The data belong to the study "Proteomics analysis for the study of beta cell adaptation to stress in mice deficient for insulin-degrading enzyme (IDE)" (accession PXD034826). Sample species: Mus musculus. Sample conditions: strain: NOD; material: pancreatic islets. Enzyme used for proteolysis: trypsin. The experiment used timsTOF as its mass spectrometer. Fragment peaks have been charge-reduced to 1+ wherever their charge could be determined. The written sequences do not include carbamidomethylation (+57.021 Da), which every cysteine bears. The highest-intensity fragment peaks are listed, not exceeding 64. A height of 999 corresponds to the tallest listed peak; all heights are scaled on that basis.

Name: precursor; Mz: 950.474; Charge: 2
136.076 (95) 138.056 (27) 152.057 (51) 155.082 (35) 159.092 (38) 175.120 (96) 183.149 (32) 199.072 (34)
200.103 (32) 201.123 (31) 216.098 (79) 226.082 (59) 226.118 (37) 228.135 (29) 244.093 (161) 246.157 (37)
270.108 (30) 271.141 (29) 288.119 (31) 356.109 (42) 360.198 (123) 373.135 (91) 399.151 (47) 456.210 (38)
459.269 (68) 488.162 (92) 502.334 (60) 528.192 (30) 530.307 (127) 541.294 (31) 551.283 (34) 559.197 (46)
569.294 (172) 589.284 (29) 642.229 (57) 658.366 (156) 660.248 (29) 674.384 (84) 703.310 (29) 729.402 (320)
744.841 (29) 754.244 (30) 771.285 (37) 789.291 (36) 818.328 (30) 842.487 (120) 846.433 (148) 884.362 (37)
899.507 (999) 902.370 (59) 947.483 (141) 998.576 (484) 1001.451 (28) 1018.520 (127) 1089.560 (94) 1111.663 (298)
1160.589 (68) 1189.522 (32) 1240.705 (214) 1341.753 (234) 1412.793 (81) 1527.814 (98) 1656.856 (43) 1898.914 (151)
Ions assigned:
y9	899.51
y10	998.58
y7	729.40
y11	1111.66
y13	1341.75
y12	1240.71
b2	244.09
y6	658.37
y5	530.31
y3	360.20
y8	842.49
y15	1527.81
y1	175.12
b4	488.16
b3	373.14
y14	1412.79
a2	216.10
y4	459.27
b2-H2O	226.08
b8	902.37
b5	559.20
y16	1656.86
b3-NH3	356.11
y2	246.16
b8-H2O	884.36
b7-H2O	771.29
b7	789.29
int(AQ)	200.10
int(DAT)	288.12
int(DAT-H2O)	270.11
int(AQA)	271.14
b6	660.25
b9	1001.45
Rank 1: NEEDATELVGLAQAVNAR 99%
Mods: none | Elemental formula: C78H130N24O31 | Intensity explained: 70% | Taxon: Mus musculus